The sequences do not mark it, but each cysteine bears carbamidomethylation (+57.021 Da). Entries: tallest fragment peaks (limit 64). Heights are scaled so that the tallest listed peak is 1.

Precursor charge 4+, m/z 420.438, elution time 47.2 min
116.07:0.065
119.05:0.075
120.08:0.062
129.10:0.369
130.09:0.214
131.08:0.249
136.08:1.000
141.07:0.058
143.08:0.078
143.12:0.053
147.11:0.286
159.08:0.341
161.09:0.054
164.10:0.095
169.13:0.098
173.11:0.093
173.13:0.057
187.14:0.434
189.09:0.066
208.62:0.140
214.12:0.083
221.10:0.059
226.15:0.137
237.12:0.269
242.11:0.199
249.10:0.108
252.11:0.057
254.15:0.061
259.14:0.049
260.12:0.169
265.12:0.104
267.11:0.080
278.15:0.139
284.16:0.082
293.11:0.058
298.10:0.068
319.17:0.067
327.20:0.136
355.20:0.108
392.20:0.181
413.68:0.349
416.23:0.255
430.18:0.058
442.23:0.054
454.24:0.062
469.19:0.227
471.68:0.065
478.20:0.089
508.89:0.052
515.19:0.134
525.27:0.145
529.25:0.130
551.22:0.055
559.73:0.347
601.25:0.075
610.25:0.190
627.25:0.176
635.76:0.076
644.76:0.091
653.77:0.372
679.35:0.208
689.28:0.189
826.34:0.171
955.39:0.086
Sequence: TGTISTYEHCHNMK (near certain)
PTMs: only the fixed ones
Formula: C69H107N21O24S2
Matched intensity: 68%
Backbone bonds with an ion: 12 of 13
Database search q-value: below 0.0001
Species: Nematostella vectensis
Order not shown by the fragments: T1-G2
Assignments: {"y1": 147.11, "y2": 278.15, "y3": 392.20, "y4": 529.25, "y5": 689.28, "y6": 826.34, "y6++": 413.68, "y7": 955.39, "y7++": 478.20, "y8++": 559.73, "y9++": 610.25, "y10++": 653.77, "b2": 159.08, "b3": 260.12, "y1-H2O": 129.10, "y1-NH3": 130.09, "y7-H2O++": 469.19, "y8-NH3++": 551.22, "y9-H2O++": 601.25, "y10-H2O++": 644.76, "b2-H2O": 141.07, "b3-H2O": 242.11, "b4-H2O": 355.20, "b5-H2O": 442.23, "a2": 131.08, "internal ST-CO": 161.09, "internal ST": 189.09, "internal TY-CO": 237.12, "internal EH-H2O": 249.10, "internal HN": 252.11, "internal TY": 265.12, "internal EH": 267.11, "internal YE": 293.11, "internal HC": 298.10, "imm Y": 136.08}

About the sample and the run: Species: Nematostella vectensis. Protease for the digest: trypsin. MS2 spectra: HCD, acquired on Q Exactive.